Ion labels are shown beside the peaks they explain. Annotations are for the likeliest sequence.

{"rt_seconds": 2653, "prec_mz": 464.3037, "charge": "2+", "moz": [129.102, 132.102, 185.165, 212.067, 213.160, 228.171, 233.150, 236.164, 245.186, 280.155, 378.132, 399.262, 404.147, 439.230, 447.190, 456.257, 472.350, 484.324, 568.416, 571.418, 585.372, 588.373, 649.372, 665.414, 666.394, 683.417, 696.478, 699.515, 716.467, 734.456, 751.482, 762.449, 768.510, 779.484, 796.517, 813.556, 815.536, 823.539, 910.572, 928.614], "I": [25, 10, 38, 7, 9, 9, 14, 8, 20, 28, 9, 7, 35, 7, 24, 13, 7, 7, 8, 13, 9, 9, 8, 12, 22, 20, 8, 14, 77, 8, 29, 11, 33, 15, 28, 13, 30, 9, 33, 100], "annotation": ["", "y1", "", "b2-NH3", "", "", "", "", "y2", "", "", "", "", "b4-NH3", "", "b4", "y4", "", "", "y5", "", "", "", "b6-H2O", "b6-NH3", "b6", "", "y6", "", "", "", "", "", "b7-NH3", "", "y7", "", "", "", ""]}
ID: NNKVKVIL 0.99
Elemental formula: C42H78N12O11 | Theoretical neutral mass: 926.5913 Da | Error: +1.7 ppm | Intensity explained: 22% | Backbone bonds with an ion: 6 of 7 | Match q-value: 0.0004 | Source protein: Transcription elongation factor SPT5 (SUPT5H, O00267) | Protein positions: 1038-1045 | Organism: Homo sapiens | Measured neutral mass: 926.593 Da | Order not shown by the fragments: K5-V6

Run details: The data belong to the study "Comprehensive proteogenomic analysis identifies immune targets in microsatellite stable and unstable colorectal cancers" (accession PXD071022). The sample was obtained from Homo sapiens. Sample details: material: primary tumor tissue (colon); clinical group: colorectal signet ring cell carcinoma; extract: HLA class I peptides (W6/32 immunoprecipitation). Protease treatment was omitted before the peptides were measured. The instrument in this experiment was Orbitrap Ascend.